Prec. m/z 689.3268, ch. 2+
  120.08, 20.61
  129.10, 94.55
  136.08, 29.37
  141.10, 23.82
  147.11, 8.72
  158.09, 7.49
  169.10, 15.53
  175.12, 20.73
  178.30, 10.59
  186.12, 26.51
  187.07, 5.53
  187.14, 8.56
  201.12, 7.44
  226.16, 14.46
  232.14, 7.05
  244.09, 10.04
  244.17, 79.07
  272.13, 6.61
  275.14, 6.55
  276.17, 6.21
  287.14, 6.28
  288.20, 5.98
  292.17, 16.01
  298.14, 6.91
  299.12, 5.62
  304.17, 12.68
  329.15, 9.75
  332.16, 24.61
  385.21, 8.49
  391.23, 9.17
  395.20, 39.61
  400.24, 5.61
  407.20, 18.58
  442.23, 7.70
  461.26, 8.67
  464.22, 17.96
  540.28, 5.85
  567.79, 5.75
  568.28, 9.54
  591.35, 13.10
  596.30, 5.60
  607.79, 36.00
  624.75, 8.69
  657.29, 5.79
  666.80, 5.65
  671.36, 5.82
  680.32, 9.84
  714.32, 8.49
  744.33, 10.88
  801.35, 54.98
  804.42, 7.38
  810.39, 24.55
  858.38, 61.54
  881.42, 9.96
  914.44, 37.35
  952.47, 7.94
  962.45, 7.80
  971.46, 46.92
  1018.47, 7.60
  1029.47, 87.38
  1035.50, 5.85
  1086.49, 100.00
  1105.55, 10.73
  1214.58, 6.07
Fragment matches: 120.08: immonium F | 136.08: immonium Y | 158.09: y1-NH3 | 175.12: y1 | 232.14: y2 | 275.14: b2-NH3 | 292.17: b2 | 395.20: y3 | 407.20: b3 | 607.79: y10^2 | 680.32: parent-H2O^2 | 714.32: y5 | 801.35: y6 | 858.38: y7 | 971.46: y8 | 1086.49: y9 | 1214.58: y10
First choice: YKDIGSFD[Carbamidomethyl]YGR
Estimated probability: 40%
Could also be: YKD[Carbamidomethyl]IGSFDYGR (prob. 30%); none of these (prob. 30%)

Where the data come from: The peptides result from digestion with trypsin. Spectra were recorded on Orbitrap Fusion Lumos using HCD fragmentation.